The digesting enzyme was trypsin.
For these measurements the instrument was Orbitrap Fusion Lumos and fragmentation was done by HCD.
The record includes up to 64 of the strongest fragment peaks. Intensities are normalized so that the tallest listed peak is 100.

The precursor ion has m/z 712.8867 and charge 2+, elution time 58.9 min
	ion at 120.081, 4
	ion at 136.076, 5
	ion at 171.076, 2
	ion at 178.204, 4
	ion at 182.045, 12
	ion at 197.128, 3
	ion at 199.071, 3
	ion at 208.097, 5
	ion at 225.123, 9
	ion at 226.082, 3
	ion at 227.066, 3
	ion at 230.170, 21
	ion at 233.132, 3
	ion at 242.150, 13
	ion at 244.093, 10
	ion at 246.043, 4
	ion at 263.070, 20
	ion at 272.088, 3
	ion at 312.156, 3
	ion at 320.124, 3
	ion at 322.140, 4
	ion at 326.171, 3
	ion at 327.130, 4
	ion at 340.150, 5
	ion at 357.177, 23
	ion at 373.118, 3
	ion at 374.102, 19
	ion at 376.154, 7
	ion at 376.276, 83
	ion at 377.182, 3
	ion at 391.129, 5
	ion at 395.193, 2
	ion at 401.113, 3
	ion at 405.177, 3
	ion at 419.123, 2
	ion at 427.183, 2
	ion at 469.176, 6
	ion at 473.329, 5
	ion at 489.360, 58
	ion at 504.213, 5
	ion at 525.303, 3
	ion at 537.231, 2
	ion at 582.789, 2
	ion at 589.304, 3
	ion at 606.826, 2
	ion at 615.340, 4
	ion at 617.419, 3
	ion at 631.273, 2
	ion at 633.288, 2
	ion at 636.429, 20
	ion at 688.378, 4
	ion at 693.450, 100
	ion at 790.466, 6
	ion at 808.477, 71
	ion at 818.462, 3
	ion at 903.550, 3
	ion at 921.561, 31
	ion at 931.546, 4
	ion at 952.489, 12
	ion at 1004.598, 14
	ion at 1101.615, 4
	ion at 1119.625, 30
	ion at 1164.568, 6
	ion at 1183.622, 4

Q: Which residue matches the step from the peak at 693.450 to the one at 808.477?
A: The separation is 115.027, consistent with aspartate (D) at residue mass 115.027.

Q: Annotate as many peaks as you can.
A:
- y1, 376.276
- y2, 489.360
- y3, 636.429
- y4, 693.450
- y5, 808.477
- y6, 921.561
- y8, 1183.622
- b2, 242.150
- b3, 357.177
- b4, 504.213
- y5-H2O, 790.466
- y6-H2O, 903.550
- y7-CH4SO, 1004.598
- y8-CH4SO, 1119.625
- b2-NH3, 225.123
- b3-NH3, 340.150
- internal QD, 244.093
- internal DM(ox), 263.070
- internal DGF, 320.124
- internal DM(ox)L, 376.154
- internal QDM(ox), 391.129
- imm. F, 120.081
- whole tag, 230.170

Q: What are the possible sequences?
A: LQDM(ox)LDGFIK(tmt)
Match probability: 0.99
Next best: nothing close

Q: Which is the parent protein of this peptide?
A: Eukaryotic translation initiation factor 5 (Eif5, P59325), residues 85 to 94.

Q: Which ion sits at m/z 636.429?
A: Ion y3 is the peak at m/z 636.429: the last 3 residues (FIK), charge 1+.

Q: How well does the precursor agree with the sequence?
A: Calculation gives m/z 712.8865, hence an error of +0.3 ppm.

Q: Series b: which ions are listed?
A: b2, b3 and b4.